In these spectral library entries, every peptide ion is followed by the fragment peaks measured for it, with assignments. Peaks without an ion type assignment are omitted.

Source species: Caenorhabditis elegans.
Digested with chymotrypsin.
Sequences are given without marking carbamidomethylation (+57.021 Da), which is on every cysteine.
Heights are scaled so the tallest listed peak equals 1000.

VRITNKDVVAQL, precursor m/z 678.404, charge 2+
1. 239.150 [121] <b2-NH3>
2. 242.150 [369] <y2-H2O>
3. 256.177 [79] <b2>
4. 260.161 [98] <y2>
5. 299.172 [45] <VAQ internal>
6. 314.171 [113] <y3-NH3>
7. 331.198 [54] <y3>
8. 470.309 [66] <b4>
9. 584.353 [127] <b5>
10. 603.853 [34] <b11-H2O^2>
11. 712.448 [173] <b6>
12. 809.465 [167] <b7-H2O>
13. 827.475 [1000] <b7>
14. 898.549 [107] <a8>
15. 926.544 [500] <b8>
16. 997.616 [657] <a9>
17. 1025.613 [296] <b9>
18. 1068.654 [280] <a10>
19. 1096.649 [181] <b10>
20. 1224.711 [33] <b11>
Confidence: 0.99

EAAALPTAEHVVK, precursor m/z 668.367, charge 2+
1. 129.103 [58] <y1-H2O>
2. 143.082 [34] <AA internal>
3. 147.113 [25] <y1>
4. 157.134 [28] <AL-CO internal>
5. 173.092 [90] <a2>
6. 183.077 [48] <b2-H2O>
7. 185.129 [34] <AL internal>
8. 201.087 [178] <b2>
9. 209.140 [32] <HV-CO internal>
10. 211.145 [22] <LP internal>
11. 214.119 [85] <AAA internal>
12. 237.135 [65] <HV internal>
13. 246.182 [25] <y2>
14. 256.166 [27] <AAL internal>
15. 267.109 [26] <EH internal>
16. 272.125 [379] <b3>
17. 325.151 [175] <b4-H2O>
18. 327.204 [25] <AAAL internal>
19. 336.204 [45] <HVV internal>
20. 338.147 [34] <AEH internal>
21. 343.162 [227] <b4>
22. 345.251 [27] <y3>
23. 366.178 [45] <EHV internal>
24. 399.189 [69] <PTAE internal>
25. 437.216 [39] <AEHV internal>
26. 439.195 [23] <TAEH internal>
27. 482.310 [149] <y4>
28. 536.248 [396] <PTAEH internal>
29. 611.353 [45] <y5>
30. 635.317 [542] <PTAEHV internal>
31. 682.391 [74] <y6>
32. 783.438 [87] <y7>
33. 862.481 [77] <y8-H2O>
34. 880.491 [1000] <y8>
35. 993.574 [107] <y9>
36. 1064.611 [49] <y10>
37. 1135.648 [32] <y11>
Confidence: 0.99